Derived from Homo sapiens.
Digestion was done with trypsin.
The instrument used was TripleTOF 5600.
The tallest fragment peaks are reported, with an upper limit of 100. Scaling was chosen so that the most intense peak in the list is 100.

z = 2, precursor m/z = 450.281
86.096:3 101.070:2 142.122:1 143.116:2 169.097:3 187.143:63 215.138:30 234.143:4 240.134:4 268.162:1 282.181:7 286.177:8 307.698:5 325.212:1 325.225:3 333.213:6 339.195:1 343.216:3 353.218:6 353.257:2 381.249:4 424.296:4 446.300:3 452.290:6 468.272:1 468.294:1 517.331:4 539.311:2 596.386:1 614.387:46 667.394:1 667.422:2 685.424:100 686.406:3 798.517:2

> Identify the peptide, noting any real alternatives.
#1 TIAPALVSK [99%]

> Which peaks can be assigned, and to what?
234.143 y2
333.213 y3
446.300 y4
517.331 y5
614.387 y6
307.698 y6 2+
685.424 y7
343.216 y7 2+
798.517 y8
215.138 b2
286.177 b3
596.386 y6-H2O
667.422 y7-H2O
268.162 b3-H2O
187.143 a2
169.097 internal AP
240.134 internal APA
282.181 internal IAP
353.218 internal IAPA
381.249 internal PALV
86.096 imm L/I

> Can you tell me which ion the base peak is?
m/z 685.424 is identified as y7, representing the last 7 residues (APALVSK), charge 1+.

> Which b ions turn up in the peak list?
b2 and b3.

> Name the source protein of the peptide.
Alpha-enolase (ENO1, P06733), residues 72 to 80.

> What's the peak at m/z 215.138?
m/z 215.138 = b2; the first 2 residues (TI), charge 1+.